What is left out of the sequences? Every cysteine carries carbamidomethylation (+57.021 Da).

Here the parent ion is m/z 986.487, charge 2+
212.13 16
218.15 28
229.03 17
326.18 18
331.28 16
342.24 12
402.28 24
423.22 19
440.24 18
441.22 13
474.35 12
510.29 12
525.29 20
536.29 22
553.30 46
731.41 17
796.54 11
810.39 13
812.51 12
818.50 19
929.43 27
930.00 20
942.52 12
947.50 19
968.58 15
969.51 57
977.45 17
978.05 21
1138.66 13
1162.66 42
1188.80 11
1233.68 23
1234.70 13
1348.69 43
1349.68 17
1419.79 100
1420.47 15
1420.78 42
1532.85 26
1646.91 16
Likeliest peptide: NPNNIADASQESESIAIKA, secure
PTMs: none
Molecular formula: C81H134N24O33
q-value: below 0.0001
From protein: Uncharacterized protein (Nmar_1599, A9A617)
Protein positions: 130-148
Species: Nitrosopumilus maritimus
Precursor neutral mass: 1970.959 Da
What each peak is: 218.15 (y2), 331.28 (y3), 402.28 (y4), 731.41 (y7), 818.50 (y8), 947.50 (y9), 474.35 (y9^2), 1162.66 (y11), 1233.68 (y12), 1348.69 (y13), 1419.79 (y14), 1532.85 (y15), 1646.91 (y16), 212.13 (b2), 326.18 (b3), 440.24 (b4), 553.30 (b5), 810.39 (b8), 423.22 (b4-17), 536.29 (b5-17), 525.29 (a5), 977.45 (precursor-18^2), 1234.70 (y12+i), 1349.68 (y13+i)

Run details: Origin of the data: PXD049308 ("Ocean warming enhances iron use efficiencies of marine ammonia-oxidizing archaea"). The sample under study is from Nitrosopumilus maritimus SCM1. Conditions of this sample: strain: SCM1; material: whole cells; medium: trace metal clean medium with 1 mM ammonia. Digestion was done with trypsin. Note that the instrument was Orbitrap Fusion. The fragment scans are low resolution (about ±0.5 m/z).